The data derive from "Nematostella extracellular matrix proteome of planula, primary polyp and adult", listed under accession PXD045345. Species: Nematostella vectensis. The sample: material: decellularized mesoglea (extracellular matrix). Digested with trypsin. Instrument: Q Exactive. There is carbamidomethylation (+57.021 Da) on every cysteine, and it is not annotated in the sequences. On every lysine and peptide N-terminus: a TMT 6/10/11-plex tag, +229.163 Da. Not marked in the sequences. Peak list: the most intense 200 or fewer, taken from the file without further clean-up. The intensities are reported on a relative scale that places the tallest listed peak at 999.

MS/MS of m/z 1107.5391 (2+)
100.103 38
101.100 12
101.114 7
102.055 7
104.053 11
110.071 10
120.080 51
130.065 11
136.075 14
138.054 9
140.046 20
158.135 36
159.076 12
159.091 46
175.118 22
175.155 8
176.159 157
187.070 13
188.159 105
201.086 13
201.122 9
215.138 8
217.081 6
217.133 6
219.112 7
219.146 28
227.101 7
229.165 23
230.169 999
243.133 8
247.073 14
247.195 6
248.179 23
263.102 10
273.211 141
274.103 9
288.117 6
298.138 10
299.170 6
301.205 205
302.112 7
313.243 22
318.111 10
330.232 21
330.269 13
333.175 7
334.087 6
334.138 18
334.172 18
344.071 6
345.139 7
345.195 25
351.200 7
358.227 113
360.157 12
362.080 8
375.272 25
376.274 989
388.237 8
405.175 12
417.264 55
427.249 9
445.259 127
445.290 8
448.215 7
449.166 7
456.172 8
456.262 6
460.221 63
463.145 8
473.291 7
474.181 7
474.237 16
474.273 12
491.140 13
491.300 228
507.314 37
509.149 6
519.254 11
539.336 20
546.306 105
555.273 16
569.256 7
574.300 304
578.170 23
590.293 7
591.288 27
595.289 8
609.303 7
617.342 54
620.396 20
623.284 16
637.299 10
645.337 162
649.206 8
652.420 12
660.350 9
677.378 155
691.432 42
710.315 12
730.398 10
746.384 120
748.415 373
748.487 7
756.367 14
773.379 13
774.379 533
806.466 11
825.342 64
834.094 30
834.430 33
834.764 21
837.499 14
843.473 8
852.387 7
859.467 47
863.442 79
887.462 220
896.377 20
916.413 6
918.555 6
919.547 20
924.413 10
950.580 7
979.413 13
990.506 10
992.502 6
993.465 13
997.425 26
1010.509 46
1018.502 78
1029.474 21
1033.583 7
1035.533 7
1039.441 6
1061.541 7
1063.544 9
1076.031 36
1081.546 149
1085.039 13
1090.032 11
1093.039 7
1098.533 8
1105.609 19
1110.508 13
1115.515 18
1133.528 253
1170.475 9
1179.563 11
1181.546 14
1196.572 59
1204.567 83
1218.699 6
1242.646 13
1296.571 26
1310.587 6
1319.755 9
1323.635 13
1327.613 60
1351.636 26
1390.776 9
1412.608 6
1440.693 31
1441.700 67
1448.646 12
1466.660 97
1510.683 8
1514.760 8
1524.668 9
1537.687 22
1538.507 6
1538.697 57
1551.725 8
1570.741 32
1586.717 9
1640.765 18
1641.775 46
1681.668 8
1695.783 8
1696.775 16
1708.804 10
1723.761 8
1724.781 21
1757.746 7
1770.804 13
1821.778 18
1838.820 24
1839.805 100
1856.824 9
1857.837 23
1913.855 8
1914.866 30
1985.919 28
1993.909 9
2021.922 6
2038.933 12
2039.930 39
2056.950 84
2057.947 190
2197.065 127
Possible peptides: {"AGSEAEIMDAFN[Deamidated]AWDK": 0.99}
Elemental formula: C92[13C]8H150N20[15N]2O32S | Theoretical neutral mass: 2213.0716 Da | Mass error: -3.6 ppm | Intensity explained: 71% | Cleavages seen: 15 of 15 | Species: Nematostella vectensis | Residues the ladder does not order: none
Explained peaks: 102.055: E immonium; 104.053: M immonium; 120.080: F immonium; 159.076: int(DA-CO); 159.091: W immonium; 187.070: int(DA); 201.086: int(EA); 215.138: int(EI-CO); 217.081: int(SE); 219.112: int(AF); 230.169: cleaved tag; 243.133: int(EI); 247.073: int(MD); 263.102: int(FN[Deamidated]); 273.211: a1; 274.103: int(GSE); 288.117: int(SEA); 301.205: b1; 302.112: int(WD); 318.111: int(MDA); 330.232: a2; 334.138: int(DAF); 345.139: int(GSEA); 358.227: b2; 360.157: int(IMD); 376.274: y1; 405.175: int(AFN[Deamidated]A); 417.264: a3; 427.249: b3-H2O; 445.259: b3; 449.166: int(DAFN[Deamidated]); 473.291: y2-H2O; 474.273: y2-NH3; 491.300: y2; 546.306: a4; 574.300: b4; 617.342: a5; 645.337: b5; 660.350: y3-NH3; 677.378: y3; 730.398: y4-H2O; 746.384: a6; 748.415: y4; 756.367: b6-H2O; 774.379: b6; 859.467: a7; 863.442: y5; 887.462: b7; 990.506: a8; 992.502: y6-H2O; 1010.509: y6; 1018.502: b8; 1063.544: y7-H2O; 1081.546: y7; 1098.533: parent-H2O 2+; 1115.515: b9-H2O; 1133.528: b9; 1196.572: y8; 1204.567: b10; 1310.587: y9-NH3; 1323.635: a11; 1327.613: y9; 1351.636: b11; 1440.693: y10; 1448.646: b12-H2O; 1466.660: b12; 1537.687: b13; 1551.725: y11-H2O; 1640.765: y12; 1695.783: a14; 1723.761: b14; 1821.778: b15-NH3; 1839.805: y14-NH3; 1913.855: y15